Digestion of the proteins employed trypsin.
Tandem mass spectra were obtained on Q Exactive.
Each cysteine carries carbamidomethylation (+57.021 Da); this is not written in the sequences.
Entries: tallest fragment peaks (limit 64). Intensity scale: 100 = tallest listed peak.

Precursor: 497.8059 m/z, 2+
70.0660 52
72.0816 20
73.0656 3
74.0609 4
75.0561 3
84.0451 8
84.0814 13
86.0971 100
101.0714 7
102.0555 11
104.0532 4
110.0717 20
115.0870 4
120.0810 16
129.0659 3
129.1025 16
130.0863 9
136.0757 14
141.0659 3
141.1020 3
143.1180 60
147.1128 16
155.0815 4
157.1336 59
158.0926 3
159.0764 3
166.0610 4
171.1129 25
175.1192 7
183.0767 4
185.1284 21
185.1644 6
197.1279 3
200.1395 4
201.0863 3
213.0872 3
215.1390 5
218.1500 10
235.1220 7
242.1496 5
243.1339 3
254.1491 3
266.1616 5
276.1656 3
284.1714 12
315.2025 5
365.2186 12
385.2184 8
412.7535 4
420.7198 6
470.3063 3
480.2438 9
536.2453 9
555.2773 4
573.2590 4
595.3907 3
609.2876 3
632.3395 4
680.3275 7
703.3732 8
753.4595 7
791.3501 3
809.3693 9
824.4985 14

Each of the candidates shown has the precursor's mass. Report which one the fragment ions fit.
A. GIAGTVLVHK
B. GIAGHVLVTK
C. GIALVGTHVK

The answer is A.

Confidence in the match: 99%
Annotated peaks: y1 at 147.11, y2 at 284.17, y5 at 595.39, y7 at 753.46, y8 at 824.50, y8²⁺ at 412.75, b2 at 171.11, b3 at 242.15, y1-H2O at 129.10, y1-NH3 at 130.09, y2-H2O at 266.16, a2 at 143.12, internal-AG-CO at 101.07, internal-AG at 129.07, internal-GT-H2O at 141.07, internal-IA-CO at 157.13, internal-GT at 159.08, internal-IA at 185.13, immonium V at 72.08, immonium T at 74.06, immonium K-NH3 at 84.08, immonium L/I at 86.10, immonium H at 110.07